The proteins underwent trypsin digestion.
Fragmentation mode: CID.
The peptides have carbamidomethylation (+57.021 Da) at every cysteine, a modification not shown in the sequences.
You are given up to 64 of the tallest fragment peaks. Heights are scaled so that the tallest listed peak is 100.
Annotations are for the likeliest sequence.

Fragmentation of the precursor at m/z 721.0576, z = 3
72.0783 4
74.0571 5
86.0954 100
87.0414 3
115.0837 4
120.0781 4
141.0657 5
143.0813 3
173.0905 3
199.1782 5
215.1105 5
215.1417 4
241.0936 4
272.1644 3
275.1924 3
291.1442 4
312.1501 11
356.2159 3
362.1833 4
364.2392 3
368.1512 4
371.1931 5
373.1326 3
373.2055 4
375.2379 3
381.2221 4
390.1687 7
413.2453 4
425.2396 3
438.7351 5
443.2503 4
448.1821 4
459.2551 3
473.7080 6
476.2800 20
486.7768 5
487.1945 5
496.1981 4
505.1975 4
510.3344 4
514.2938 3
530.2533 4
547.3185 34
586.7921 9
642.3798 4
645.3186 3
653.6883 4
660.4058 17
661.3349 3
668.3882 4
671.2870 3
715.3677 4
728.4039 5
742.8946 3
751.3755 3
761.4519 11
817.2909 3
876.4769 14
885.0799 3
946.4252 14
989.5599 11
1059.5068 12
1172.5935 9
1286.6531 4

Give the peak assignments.
375.2379 -> y(3), 476.2800 -> y(4), 547.3185 -> y(5), 660.4058 -> y(6), 761.4519 -> y(7), 381.2221 -> y(7)++, 876.4769 -> y(8), 438.7351 -> y(8)++, 989.5599 -> y(9), 505.1975 -> b(6), 946.4252 -> b(10), 1059.5068 -> b(11), 1172.5935 -> b(12), 459.2551 -> y(4)-NH3, 486.7768 -> y(9)-NH3++, 728.4039 -> y(13)-NH3++, 487.1945 -> b(6)-H2O, 715.3677 -> precursor-NH3+++, 173.0905 -> int(AT), 356.2159 -> int(ELI), 371.1931 -> int(IQE), 373.2055 -> int(ATTV), 443.2503 -> int(IIDT), 72.0783 -> imm V, 86.0954 -> imm L/I, 120.0781 -> imm F

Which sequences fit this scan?
AGGGFDAIQELIIDTIATTVR
Confidence: 99%

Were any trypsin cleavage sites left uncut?
Count: 0.

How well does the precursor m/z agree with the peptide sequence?
The mass error is +3.8 ppm, as the calculated m/z is 721.0548.

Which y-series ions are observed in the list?
y3, y4, y5, y6, y7, y8 and y9.

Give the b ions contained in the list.
b6, b10, b11 and b12.